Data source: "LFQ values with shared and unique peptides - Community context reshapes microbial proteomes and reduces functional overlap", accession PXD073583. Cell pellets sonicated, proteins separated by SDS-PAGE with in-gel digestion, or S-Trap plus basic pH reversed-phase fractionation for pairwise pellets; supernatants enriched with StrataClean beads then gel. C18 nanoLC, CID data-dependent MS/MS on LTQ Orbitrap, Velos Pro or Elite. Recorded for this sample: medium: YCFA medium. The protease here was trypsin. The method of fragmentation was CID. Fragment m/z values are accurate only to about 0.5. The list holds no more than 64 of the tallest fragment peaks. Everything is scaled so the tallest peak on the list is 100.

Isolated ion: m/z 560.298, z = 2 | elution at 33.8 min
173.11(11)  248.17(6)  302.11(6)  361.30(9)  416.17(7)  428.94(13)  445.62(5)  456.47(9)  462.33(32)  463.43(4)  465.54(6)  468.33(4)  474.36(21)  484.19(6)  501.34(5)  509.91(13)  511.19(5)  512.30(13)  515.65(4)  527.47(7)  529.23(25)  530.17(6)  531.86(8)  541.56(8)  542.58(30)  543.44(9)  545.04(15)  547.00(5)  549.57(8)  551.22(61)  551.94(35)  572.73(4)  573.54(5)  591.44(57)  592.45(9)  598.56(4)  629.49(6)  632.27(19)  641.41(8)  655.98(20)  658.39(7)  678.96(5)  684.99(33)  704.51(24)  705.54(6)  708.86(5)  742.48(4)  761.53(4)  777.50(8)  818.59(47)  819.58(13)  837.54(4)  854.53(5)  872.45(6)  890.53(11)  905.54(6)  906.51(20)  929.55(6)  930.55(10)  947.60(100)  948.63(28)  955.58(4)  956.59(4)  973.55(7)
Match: TAENLETLTK
Confidence: high
Close rivals: none found
Modified residues: none
Molecular formula: C47H82N12O19
Monoisotopic mass: 1118.5819 Da
Intensity explained: 63%
Bond coverage: 9 of 9
Protein match: Rqc2 homolog RqcH (rqcH, A0A1M5X4V5)
Location: 403-412
Organism: Butyrivibrio fibrisolvens
Precursor neutral mass: 1118.581 Da
Identified fragments: 173.11: b2 | 248.17: y2 | 302.11: b3 | 361.30: y3 | 416.17: b4 | 462.33: y4 | 463.43: y4 iso1 | 474.36: y8++ | 509.91: y9++ | 512.30: b5-NH3 | 529.23: b5 | 530.17: b5 iso1 | 551.22: parent-H2O++ | 591.44: y5 | 592.45: y5 iso1 | 641.41: b6-NH3 | 658.39: b6 | 704.51: y6 | 705.54: y6 iso1 | 742.48: b7-NH3 | 818.59: y7 | 819.58: y7 iso1 | 854.53: b8-H2O | 872.45: b8 | 929.55: y8-H2O | 930.55: y8-NH3 | 947.60: y8 | 948.63: y8 iso1 | 955.58: b9-H2O | 956.59: b9-NH3 | 973.55: b9